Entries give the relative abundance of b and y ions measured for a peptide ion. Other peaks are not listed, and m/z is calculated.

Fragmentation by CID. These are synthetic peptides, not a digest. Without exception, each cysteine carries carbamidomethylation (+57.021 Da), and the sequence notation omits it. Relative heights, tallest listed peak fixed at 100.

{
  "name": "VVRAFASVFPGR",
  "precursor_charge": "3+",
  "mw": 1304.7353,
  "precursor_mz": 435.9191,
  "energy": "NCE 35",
  "peakList": [[165.100, 7, "y3++"], [175.119, 9, "y1"], [199.144, 6, "b2"], [213.645, 6, "b4++"], [232.140, 3, "y2"], [238.634, 25, "y4++"], [287.179, 1, "b5++"], [288.169, 12, "y5++"], [322.698, 9, "b6++"], [329.193, 68, "y3"], [331.685, 12, "y6++"], [355.245, 5, "b3"], [366.214, 14, "b7++"], [367.203, 4, "y7++"], [415.748, 45, "b8++"], [426.282, 13, "b4"], [440.737, 2, "y8++"], [476.262, 100, "y4"], [489.282, 42, "b9++"], [537.808, 2, "b10++"], [554.307, 25, "y10++"], [566.319, 1, "b11++"], [573.351, 4, "b5"], [575.330, 11, "y5"], [603.841, 4, "y11++"], [644.388, 18, "b6"], [662.362, 3, "y6"], [731.420, 13, "b7"], [733.399, 2, "y7"], [830.488, 17, "b8"], [977.557, 2, "b9"]]
}

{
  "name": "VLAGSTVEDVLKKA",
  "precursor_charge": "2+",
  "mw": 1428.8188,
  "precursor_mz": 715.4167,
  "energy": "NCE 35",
  "peakList": [[213.160, 4, "b2"], [218.150, 5, "y2"], [284.197, 4, "b3"], [341.218, 3, "b4"], [346.245, 9, "y3"], [428.250, 1, "b5"], [451.271, 1, "y8++"], [459.329, 9, "y4"], [501.795, 2, "y9++"], [529.298, 5, "b6"], [545.311, 6, "y10++"], [558.397, 20, "y5"], [573.822, 32, "y11++"], [606.845, 7, "b12++"], [609.340, 100, "y12++"], [628.366, 12, "b7"], [665.882, 28, "y13++"], [670.893, 52, "b13++"], [673.424, 15, "y6"], [757.409, 7, "b8"], [802.467, 20, "y7"], [872.436, 19, "b9"], [901.535, 18, "y8"], [971.504, 12, "b10"], [1002.583, 22, "y9"], [1084.589, 11, "b11"], [1089.615, 10, "y10"], [1146.636, 18, "y11"], [1212.683, 9, "b12"], [1217.674, 31, "y12"]]
}

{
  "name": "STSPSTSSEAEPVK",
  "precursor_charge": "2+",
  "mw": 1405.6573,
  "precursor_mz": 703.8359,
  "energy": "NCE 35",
  "peakList": [[276.119, 1, "b3"], [343.234, 18, "y3"], [460.204, 1, "b5"], [472.277, 7, "y4"], [543.314, 8, "y5"], [561.251, 2, "b6"], [566.280, 100, "y11++"], [609.796, 95, "y12++"], [648.284, 2, "b7"], [660.320, 1, "y13++"], [672.356, 10, "y6"], [759.388, 9, "y7"], [846.420, 14, "y8"], [864.358, 2, "b9"], [935.395, 4, "b10"], [947.468, 6, "y9"], [1034.500, 5, "y10"], [1064.438, 15, "b11"], [1131.553, 33, "y11"], [1218.585, 9, "y12"], [1260.559, 3, "b13"]]
}

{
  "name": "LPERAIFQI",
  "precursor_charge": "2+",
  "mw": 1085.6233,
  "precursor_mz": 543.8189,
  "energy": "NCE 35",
  "peakList": [[211.144, 2, "b2"], [260.160, 11, "y2"], [340.187, 3, "b3"], [374.229, 1, "y6++"], [407.229, 24, "y3"], [414.242, 6, "b7++"], [438.751, 2, "y7++"], [478.272, 100, "b8++"], [487.277, 46, "y8++"], [496.288, 5, "b4"], [520.313, 17, "y4"], [567.325, 7, "b5"], [591.350, 1, "y5"], [680.409, 51, "b6"], [747.451, 2, "y6"], [827.477, 37, "b7"], [876.494, 6, "y7"], [955.536, 12, "b8"], [973.547, 4, "y8"]]
}

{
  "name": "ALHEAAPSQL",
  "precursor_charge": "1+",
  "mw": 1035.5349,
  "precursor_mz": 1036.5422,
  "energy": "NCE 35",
  "peakList": [[322.187, 2, "b3"], [444.245, 7, "y4"], [451.230, 7, "b4"], [515.282, 5, "y5"], [522.267, 18, "b5"], [586.320, 2, "y6"], [593.304, 100, "b6"], [690.357, 3, "b7"], [715.362, 2, "y7"], [777.389, 3, "b8"], [852.421, 16, "y8"], [905.448, 25, "b9"]]
}

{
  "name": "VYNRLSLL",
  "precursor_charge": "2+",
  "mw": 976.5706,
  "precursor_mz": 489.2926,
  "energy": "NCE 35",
  "peakList": [[245.186, 99, "y2"], [263.139, 9, "b2"], [323.687, 3, "b5++"], [332.218, 6, "y3"], [358.227, 100, "y6++"], [367.203, 14, "b6++"], [377.182, 2, "b3"], [423.745, 95, "b7++"], [439.758, 85, "y7++"], [445.302, 15, "y4"], [533.283, 10, "b4"], [601.403, 3, "y5"], [646.367, 13, "b5"], [715.446, 37, "y6"], [733.399, 30, "b6"], [846.483, 43, "b7"], [878.509, 4, "y7"]]
}

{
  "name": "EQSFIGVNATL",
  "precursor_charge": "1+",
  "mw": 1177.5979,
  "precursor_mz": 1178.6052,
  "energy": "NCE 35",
  "peakList": [[517.298, 1, "y5"], [574.320, 22, "y6"], [605.293, 10, "b5"], [662.314, 4, "b6"], [687.404, 41, "y7"], [761.383, 65, "b7"], [834.472, 19, "y8"], [875.426, 22, "b8"], [921.504, 33, "y9"], [946.463, 100, "b9"], [1047.510, 94, "b10"]]
}

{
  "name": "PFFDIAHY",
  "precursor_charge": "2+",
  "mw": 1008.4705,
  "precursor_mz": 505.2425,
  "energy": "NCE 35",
  "peakList": [[182.081, 4, "y1"], [245.128, 34, "b2"], [319.140, 15, "y2"], [383.182, 1, "y6++"], [390.177, 9, "y3"], [392.197, 10, "b3"], [414.706, 49, "b7++"], [618.288, 17, "y5"], [620.308, 4, "b5"], [691.345, 9, "b6"], [765.357, 100, "y6"], [828.404, 6, "b7"], [912.425, 16, "y7"]]
}

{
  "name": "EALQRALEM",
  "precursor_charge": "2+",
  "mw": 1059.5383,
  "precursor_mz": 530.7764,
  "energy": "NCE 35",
  "peakList": [[150.058, 4, "y1"], [201.087, 7, "b2"], [279.101, 36, "y2"], [299.669, 1, "b5++"], [314.171, 7, "b3"], [374.195, 5, "y6++"], [391.730, 11, "b7++"], [392.185, 16, "y3"], [430.737, 14, "y7++"], [442.230, 24, "b4"], [456.251, 100, "b8++"], [463.222, 7, "y4"], [466.255, 7, "y8++"], [598.331, 7, "b5"], [619.323, 20, "y5"], [669.368, 12, "b6"], [747.382, 12, "y6"], [782.452, 57, "b7"], [860.466, 4, "y7"], [911.495, 30, "b8"], [931.503, 1, "y8"]]
}

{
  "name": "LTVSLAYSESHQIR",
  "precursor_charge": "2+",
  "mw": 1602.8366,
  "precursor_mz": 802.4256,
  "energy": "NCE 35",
  "peakList": [[288.203, 6, "y2"], [314.207, 5, "b3"], [401.239, 6, "b4"], [416.262, 13, "y3"], [428.717, 3, "y7++"], [510.249, 3, "y8++"], [514.324, 2, "b5"], [545.767, 5, "y9++"], [553.320, 21, "y4"], [585.361, 7, "b6"], [602.309, 9, "y10++"], [640.353, 40, "y5"], [645.826, 31, "y11++"], [658.828, 2, "b12++"], [695.360, 48, "y12++"], [715.370, 3, "b13++"], [745.884, 35, "y13++"], [748.424, 10, "b7"], [769.395, 55, "y6"], [835.456, 2, "b8"], [856.427, 78, "y7"], [964.499, 6, "b9"], [1019.490, 100, "y8"], [1051.531, 6, "b10"], [1090.528, 99, "y9"], [1188.589, 8, "b11"], [1203.612, 10, "y10"], [1290.644, 13, "y11"], [1316.648, 12, "b12"], [1389.712, 2, "y12"], [1429.732, 17, "b13"]]
}